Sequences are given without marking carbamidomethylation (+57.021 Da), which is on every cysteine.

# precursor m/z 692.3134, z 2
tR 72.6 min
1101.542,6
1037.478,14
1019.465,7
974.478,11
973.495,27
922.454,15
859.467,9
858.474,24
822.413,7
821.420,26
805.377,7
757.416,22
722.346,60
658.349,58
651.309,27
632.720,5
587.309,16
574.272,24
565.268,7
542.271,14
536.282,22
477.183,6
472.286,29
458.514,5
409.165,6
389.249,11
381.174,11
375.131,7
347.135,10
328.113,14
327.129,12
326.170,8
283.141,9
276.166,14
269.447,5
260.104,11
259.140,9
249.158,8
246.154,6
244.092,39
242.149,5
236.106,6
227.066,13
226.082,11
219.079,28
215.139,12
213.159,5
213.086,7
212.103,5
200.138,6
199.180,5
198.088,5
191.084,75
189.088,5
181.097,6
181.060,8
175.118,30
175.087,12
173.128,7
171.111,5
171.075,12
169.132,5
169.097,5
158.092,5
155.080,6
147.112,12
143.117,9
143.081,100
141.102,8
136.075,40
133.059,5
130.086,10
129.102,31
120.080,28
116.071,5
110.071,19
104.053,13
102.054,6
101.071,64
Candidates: {"SMQDTVADM(+15.99)LTR": "99%"}
Mods: oxidation on M9; Error: -3.4 ppm; Share of listed intensity explained: 49%; Bond coverage: 10 of 11; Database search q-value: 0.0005; Observed mass: 1382.612 Da; Order not shown by the fragments: S1-M2
Peak assignments: 101.071 -> imm. Q, 104.053 -> imm. M, 158.092 -> y1-NH3, 175.118 -> y1, 191.084 -> a2, 219.079 -> b2, 259.140 -> y2-NH3, 276.166 -> y2, 347.135 -> b3, 375.131 -> internal MQD, 389.249 -> y3, 472.286 -> y4-CH4SO, 536.282 -> y4, 574.272 -> y10-H2O^2, 587.309 -> y5-CH4SO, 651.309 -> y5, 658.349 -> y6-CH4SO, 722.346 -> y6, 757.416 -> y7-CH4SO, 821.420 -> y7, 922.454 -> y8, 973.495 -> y9-CH4SO, 1019.465 -> y9-H2O, 1037.478 -> y9, 1101.542 -> y10-CH4SO

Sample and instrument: Protease used: trypsin. Recorded with HCD fragmentation (instrument: Q Exactive).